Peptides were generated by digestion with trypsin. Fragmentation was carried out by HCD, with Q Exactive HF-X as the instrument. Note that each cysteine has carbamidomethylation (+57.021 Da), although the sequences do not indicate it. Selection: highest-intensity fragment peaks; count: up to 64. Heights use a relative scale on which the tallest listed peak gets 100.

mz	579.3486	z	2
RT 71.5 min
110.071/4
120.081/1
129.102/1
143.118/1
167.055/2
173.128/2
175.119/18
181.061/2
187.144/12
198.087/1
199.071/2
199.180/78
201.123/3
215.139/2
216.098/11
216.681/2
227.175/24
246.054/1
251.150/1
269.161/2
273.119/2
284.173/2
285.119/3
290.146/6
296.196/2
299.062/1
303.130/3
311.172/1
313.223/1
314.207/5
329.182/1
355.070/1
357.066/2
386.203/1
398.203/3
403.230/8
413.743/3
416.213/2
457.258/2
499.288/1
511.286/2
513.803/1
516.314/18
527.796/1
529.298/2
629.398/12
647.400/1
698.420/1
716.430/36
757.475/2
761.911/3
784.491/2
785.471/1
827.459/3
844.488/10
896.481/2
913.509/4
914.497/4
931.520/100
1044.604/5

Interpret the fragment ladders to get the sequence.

Precursor m/z 579.3486 at 2+ works out to 1156.683 Da neutral mass.

Reading from the C-terminal end, the y series starts at water plus a proton (19.018):
y1 175.119: +156.101 = R
y2 290.146: +115.027 = D
y3 403.230: +113.084 = L/I
y4 516.314: +113.084 = L/I
y5 629.398: +113.084 = L/I
y6 716.430: +87.032 = S
y7 844.488: +128.058 = Q
y8 931.520: +87.032 = S
y9 1044.604: +113.084 = L/I
Taking the last y ion from MH+ leaves 113.09 = L/I

b ions: N-terminus first, starting mass one proton (1.007):
b2 227.175: +226.168 = a gap consistent with L/I + L/I
b3 314.207: +87.032 = S
b5 529.298: +215.091 = a gap consistent with N + T, or Q + S

The matched sequence, LISQSILIDR, has a theoretical mass of 1156.682 Da. Caveat: nothing in these steps tells L from I.

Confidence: 99%
Matched peaks: 175.119 y1 +R, 290.146 y2 +D, 403.230 y3 +I, 516.314 y4 +L, 629.398 y5 +I, 716.430 y6 +S, 844.488 y7 +Q, 931.520 y8 +S, 1044.604 y9 +I, 227.175 b2 +LI, 314.207 b3 +S, 529.298 b5 +QS, 273.119 y2-NH3, 386.203 y3-NH3, 499.288 y4-NH3, 698.420 y6-H2O, 827.459 y7-NH3, 413.743 y7-H2O(2+), 913.509 y8-H2O, 914.497 y8-NH3, 457.258 y8-H2O(2+), 513.803 y9-H2O(2+), 296.196 b3-H2O, 511.286 b5-H2O, 199.180 a2, 173.128 int IS-CO, 198.087 int SQ-H2O, 201.123 int IS, 216.098 int SQ, 285.119 int SQS-H2O, 303.130 int SQS, 311.172 int ISQ-H2O, 329.182 int ISQ, 416.213 int ISQS